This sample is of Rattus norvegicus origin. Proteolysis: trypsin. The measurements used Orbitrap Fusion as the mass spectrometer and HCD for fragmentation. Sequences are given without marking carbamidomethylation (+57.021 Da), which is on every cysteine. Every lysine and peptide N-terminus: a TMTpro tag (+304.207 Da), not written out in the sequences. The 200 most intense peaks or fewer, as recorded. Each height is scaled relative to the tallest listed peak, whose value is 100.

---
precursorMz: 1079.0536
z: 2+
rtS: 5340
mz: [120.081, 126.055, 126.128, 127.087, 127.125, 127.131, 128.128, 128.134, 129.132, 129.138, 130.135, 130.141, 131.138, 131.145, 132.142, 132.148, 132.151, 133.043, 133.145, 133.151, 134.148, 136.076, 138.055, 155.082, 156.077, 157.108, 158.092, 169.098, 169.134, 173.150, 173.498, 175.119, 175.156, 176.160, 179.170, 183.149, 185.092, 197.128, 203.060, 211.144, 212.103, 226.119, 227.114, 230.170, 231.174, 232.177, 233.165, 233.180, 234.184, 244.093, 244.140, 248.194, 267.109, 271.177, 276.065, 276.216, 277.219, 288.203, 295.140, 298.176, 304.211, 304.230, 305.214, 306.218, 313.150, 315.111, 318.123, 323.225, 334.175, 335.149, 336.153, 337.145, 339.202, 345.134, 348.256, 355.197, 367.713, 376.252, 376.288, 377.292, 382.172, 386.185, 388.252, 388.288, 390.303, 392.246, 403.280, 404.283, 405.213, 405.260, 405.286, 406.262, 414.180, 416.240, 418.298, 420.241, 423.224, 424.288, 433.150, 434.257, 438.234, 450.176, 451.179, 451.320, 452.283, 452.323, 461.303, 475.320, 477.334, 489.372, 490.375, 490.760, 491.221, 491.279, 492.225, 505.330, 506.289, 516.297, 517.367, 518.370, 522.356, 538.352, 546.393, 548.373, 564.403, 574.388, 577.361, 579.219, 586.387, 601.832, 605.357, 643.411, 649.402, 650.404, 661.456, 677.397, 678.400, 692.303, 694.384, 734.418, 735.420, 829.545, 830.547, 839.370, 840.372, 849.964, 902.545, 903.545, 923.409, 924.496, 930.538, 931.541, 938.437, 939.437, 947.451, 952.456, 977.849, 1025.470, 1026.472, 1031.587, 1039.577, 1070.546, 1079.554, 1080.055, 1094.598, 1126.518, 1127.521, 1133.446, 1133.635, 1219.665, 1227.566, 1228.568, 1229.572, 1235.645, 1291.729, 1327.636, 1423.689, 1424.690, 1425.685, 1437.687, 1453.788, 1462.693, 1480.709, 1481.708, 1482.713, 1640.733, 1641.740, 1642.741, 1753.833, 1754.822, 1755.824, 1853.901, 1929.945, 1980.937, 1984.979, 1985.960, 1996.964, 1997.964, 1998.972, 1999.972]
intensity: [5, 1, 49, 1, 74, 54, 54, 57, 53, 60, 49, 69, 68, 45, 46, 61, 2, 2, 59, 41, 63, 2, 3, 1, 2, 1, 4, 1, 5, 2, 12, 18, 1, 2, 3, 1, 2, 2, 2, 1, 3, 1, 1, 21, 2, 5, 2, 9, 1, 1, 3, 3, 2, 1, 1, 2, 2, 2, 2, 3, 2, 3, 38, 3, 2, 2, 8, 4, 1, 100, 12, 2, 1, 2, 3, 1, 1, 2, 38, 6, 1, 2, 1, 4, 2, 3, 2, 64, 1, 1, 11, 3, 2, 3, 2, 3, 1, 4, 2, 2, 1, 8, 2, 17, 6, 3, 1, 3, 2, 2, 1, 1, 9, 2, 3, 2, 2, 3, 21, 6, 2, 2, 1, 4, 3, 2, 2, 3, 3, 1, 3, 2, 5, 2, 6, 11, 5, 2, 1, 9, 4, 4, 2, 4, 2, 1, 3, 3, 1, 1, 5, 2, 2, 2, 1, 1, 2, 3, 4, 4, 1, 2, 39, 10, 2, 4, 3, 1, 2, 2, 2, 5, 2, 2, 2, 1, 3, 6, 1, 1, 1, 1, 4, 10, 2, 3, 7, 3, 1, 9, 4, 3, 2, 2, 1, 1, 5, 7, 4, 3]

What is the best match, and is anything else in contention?
VLCGPVTTSVFLEDCR (confidence 0.99)

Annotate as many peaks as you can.
120.081 = immonium F, 126.128 = reporter, 127.087 = int GP-CO, 127.125 = reporter, 127.131 = reporter, 128.128 = reporter, 128.134 = reporter, 129.132 = reporter, 129.138 = reporter, 130.135 = reporter, 130.141 = reporter, 131.138 = reporter, 131.145 = reporter, 132.142 = reporter, 132.148 = reporter, 132.151 = reporter, 133.043 = immonium C(cam), 133.145 = reporter, 133.151 = reporter, 134.148 = reporter, 155.082 = int GP, 157.108 = y1-H2O, 158.092 = y1-NH3, 169.134 = int PV-CO, 175.119 = y1, 197.128 = int PV, 276.065 = int DC, 298.176 = int PVT, 305.214 = tag ion, 306.218 = tag ion iso1, 315.111 = int CGP, 318.123 = y2-NH3, 334.175 = int SVF, 335.149 = y2, 336.153 = y2 iso1, 355.197 = int GPVT, 376.288 = a1, 377.292 = a1 iso1, 404.283 = b1, 405.286 = b1 iso1, 414.180 = int CGPV, 433.150 = y3-NH3, 450.176 = y3, 451.179 = y3 iso1, 489.372 = a2, 490.375 = a2 iso1, 517.367 = b2, 518.370 = b2 iso1, 579.219 = y4, 649.402 = a3, 650.404 = a3 iso1, 677.397 = b3, 678.400 = b3 iso1, 692.303 = y5, 734.418 = b4, 735.420 = b4 iso1, 839.370 = y6, 840.372 = y6 iso1, 902.545 = a6, 903.545 = a6 iso1, 930.538 = b6, 931.541 = b6 iso1, 938.437 = y7, 939.437 = y7 iso1, 1025.470 = y8, 1031.587 = b7, 1070.546 = parent-NH3++, 1126.518 = y9, 1127.521 = y9 iso1, 1219.665 = b9, 1227.566 = y10, 1423.689 = y12, 1462.693 = y13-H2O, 1480.709 = y13, 1640.733 = y14, 1753.833 = y15

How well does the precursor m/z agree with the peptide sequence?
Calculated m/z 1079.0538 implies an error of -0.2 ppm.

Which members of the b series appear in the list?
b1, b2, b3, b4, b6, b7 and b9.